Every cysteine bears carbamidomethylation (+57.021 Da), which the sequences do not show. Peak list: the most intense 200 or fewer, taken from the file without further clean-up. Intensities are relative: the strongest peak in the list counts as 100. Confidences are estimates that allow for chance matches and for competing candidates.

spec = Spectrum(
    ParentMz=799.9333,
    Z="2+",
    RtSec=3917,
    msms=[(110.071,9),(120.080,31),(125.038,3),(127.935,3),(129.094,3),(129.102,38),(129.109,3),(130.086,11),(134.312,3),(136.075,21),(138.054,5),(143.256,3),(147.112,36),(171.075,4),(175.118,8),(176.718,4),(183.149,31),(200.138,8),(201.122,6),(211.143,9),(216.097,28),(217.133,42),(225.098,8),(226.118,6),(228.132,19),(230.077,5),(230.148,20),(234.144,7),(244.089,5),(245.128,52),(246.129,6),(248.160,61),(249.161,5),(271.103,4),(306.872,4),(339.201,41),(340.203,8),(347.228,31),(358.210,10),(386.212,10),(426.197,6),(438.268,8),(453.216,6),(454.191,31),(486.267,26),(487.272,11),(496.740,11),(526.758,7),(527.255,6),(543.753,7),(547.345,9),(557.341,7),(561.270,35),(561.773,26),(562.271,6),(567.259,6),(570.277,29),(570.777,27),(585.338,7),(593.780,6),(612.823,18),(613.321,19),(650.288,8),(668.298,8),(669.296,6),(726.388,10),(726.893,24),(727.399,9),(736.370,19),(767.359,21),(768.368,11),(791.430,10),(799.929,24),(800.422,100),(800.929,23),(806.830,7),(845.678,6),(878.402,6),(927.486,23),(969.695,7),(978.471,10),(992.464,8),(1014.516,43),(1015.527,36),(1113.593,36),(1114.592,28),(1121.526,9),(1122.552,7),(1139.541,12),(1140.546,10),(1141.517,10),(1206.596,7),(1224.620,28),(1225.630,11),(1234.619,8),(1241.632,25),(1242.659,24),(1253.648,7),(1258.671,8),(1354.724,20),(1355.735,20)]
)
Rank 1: FPIQVSHNESLVTK (prob. 0.99)
Elemental formula: C72H115N19O22
Error: +3.5 ppm
Share of listed intensity explained: 66%
Backbone bonds with an ion: 11 of 13
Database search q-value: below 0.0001
Neutral mass: 1597.852 Da
Order not fixed by the main ion series: H7-E9
Annotated peaks: 147.112 = y1; 248.160 = y2; 347.228 = y3; 547.345 = y5; 927.486 = y8; 1014.516 = y9; 1113.593 = y10; 1241.632 = y11; 1354.724 = y12; 726.388 = y13++; 245.128 = b2; 358.210 = b3; 486.267 = b4; 585.338 = b5; 526.758 = b9++; 1139.541 = b10; 570.277 = b10++; 129.102 = y1-H2O; 130.086 = y1-NH3; 230.148 = y2-H2O; 1224.620 = y11-NH3; 1121.526 = b10-H2O; 561.270 = b10-H2O++; 1234.619 = b11-H2O; 217.133 = a2; 557.341 = a5; 799.929 = p++; 183.149 = int. PI-CO; 200.138 = int. QV-CO; 201.122 = int. SL; 211.143 = int. PI; 216.097 = int. NE-CO; 225.098 = int. SH; 228.132 = int. QV; 244.089 = int. NE; 339.201 = int. PIQ; 438.268 = int. PIQV; 110.071 = imm H; 120.080 = imm F; 246.129 = b2 isotope; 249.161 = y2 isotope; 340.203 = int. PIQ isotope; 487.272 = b4 isotope; 527.255 = b9++ isotope; 561.773 = b10-H2O++ isotope; 562.271 = b10-H2O++ 2nd isotope; 570.777 = b10++ isotope; 1015.527 = y9 isotope; 1114.592 = y10 isotope; 1140.546 = b10 isotope; 1225.630 = y11-NH3 isotope; 1355.735 = y12 isotope

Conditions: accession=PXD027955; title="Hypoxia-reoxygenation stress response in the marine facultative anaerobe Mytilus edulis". The biological source of the sample is Mytilus edulis. Sample conditions: material: digestive gland mitochondria; extract: phosphoprotein enrichment; treatment: hypoxia-reoxygenation (10 min anoxia, 15 min reoxygenation). Proteins were digested with trypsin. Acquisition instrument: Q Exactive.